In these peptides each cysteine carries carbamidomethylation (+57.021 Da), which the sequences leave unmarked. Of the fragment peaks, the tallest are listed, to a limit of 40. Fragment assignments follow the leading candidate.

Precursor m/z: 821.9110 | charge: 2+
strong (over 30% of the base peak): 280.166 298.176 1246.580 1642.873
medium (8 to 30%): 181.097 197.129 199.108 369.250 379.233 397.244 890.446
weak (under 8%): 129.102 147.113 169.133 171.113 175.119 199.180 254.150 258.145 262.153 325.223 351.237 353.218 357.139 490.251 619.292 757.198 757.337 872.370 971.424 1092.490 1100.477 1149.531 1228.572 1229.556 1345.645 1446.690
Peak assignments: y_1-H2O at 129.102, y_1 at 147.113, a_2 at 169.133, int. PT-CO at 171.113, int. PT-H2O at 181.097, b_2 at 197.129, int. PT at 199.108, int. VPG at 254.150, y_2-H2O at 258.145, b_3-H2O at 280.166, b_3 at 298.176, int. PGSD at 357.139, a_4 at 369.250, b_4-H2O at 379.233, b_4 at 397.244, y_4 at 490.251, y_5 at 619.292, y_8 at 890.446, y_11 at 1149.531, y_12-H2O at 1228.572, y_12-NH3 at 1229.556, y_12 at 1246.580, y_13 at 1345.645, y_14 at 1446.690
Peptide call: VPTVPGSDGTIEDVEK
Certainty: secure
PTMs: none | Mass error: -1.4 ppm | Share of listed intensity explained: 81% | Cleavages seen: 8 of 15 | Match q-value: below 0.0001 | From protein: Acetyl-CoA/propionyl-CoA carboxylase, biotin carboxylation subunit (accC, A0A060HJZ9) | Position in protein: 131-146 | Organism: Nitrososphaera viennensis | Observed mass: 1641.807 Da | Residues the ladder does not order: V1-P2, G6-D8, G9-I11, D13-E15

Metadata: Taxonomy: Nitrososphaera viennensis EN76. Experimental condition: strain: EN76; material: cells; treatment: copper limitation (TETA chelator); time: 13 days; extract: TRIzol protein extract. The enzyme used for digestion was trypsin. Instrument | Q Exactive Plus. Where isotope peaks gave a fragment's charge, it was converted to its singly charged m/z.